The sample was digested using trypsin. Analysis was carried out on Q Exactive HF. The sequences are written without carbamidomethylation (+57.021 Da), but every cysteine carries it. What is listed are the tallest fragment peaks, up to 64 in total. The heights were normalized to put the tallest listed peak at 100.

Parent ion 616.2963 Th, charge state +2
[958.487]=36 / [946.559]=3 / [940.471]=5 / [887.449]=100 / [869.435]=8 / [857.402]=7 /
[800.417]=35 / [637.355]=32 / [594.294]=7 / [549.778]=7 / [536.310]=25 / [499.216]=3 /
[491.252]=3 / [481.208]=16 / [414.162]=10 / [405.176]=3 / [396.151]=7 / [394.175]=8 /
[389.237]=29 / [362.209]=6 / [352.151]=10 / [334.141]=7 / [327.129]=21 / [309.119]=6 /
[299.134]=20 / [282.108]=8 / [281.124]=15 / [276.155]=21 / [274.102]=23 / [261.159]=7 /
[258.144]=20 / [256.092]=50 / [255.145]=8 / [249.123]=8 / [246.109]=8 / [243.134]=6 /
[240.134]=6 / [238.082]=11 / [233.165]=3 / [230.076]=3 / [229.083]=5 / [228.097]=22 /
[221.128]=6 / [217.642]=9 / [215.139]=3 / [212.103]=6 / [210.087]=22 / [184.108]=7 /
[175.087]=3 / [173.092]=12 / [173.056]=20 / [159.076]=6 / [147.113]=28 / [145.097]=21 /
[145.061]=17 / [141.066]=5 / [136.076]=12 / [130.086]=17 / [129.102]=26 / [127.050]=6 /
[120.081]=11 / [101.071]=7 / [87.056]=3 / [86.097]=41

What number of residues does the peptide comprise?
The peptide is 11 residues long.

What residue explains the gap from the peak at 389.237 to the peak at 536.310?
The distance between the peaks is 147.073, which fits the residue mass of phenylalanine (F), 147.068.

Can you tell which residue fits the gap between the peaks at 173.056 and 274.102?
The observed gap, 101.046, agrees with the residue mass of threonine (T), 101.048.

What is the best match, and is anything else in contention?
1. N(+0.98)GTASYTFLEK (prob. 99%)

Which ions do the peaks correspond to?
y7	887.449
b3-H2O	256.092
immonium L/I	86.097
y8	958.487
y6	800.417
y5	637.355
y3	389.237
y1	147.113
y1-H2O	129.102
y4	536.310
b3	274.102
int. TA-CO	145.097
y2	276.155
b4-H2O	327.129
y2-H2O	258.144
b2	173.056
a2	145.061
y1-NH3	130.086
immonium Y	136.076
int. TA	173.092
immonium F	120.081
b5-H2O	414.162
int. SYT	352.151
a3	246.109
int. TF	249.123
y7-H2O	869.435
int. SYT-H2O	334.141
int. FL	261.159
y10-H2O^2	549.778
int. LE	243.134
int. GT	159.076
int. TFL	362.209
int. TF-CO	221.128
y8-H2O	940.471
int. GT-H2O	141.066
int. LE-CO	215.139
int. FL-CO	233.165
int. SYTF	499.216
int. TFLE	491.252